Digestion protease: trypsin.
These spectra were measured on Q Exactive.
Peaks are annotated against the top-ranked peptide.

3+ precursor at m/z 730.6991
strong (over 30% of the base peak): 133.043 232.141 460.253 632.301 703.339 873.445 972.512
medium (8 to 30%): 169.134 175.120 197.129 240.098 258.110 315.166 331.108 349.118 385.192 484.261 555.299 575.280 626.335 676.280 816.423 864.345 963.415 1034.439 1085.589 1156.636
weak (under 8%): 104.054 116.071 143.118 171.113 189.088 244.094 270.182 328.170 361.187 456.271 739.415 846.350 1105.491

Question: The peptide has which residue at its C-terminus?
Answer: That is arginine (R).

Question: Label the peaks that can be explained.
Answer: 175.120: y1 +R | 232.141: y2 +G | 361.187: y3 +E | 460.253: y4 +V | 575.280: y5 +D | 632.301: y6 +G | 703.339: y7 +A | 816.423: y8 +L | 873.445: y9 +G | 972.512: y10 +V | 1085.589: y11 +I | 1156.636: y12 +A | 189.088: b2 +ST | 349.118: b3 +C(+57.02) | 676.280: b6 +MPV | 864.345: b8 +MG | 963.415: b9 +V | 1105.491: b11 +AA | 331.108: b3-18 | 143.118: int(VA-28) | 169.134: int(PV-28) | 171.113: int(VA) | 197.129: int(PV) | 244.094: int(AGD) | 270.182: int(IVG) | 328.170: int(MPV) | 385.192: int(PVMG) | 484.261: int(PVMGV) | 555.299: int(PVMGVA) | 104.054: immonium M | 133.043: immonium C(cam)

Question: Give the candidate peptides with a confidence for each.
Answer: STC(+57.02)MPVMGVAAIVGLAGDVEGR
Match probability: 0.99

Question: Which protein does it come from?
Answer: Chemotaxis phosphatase CheX-like domain-containing protein (HMPREF9195_02114, A0AA87NPF9, Treponema medium), residues 34 to 55 (other genes whose proteins hold it: 1).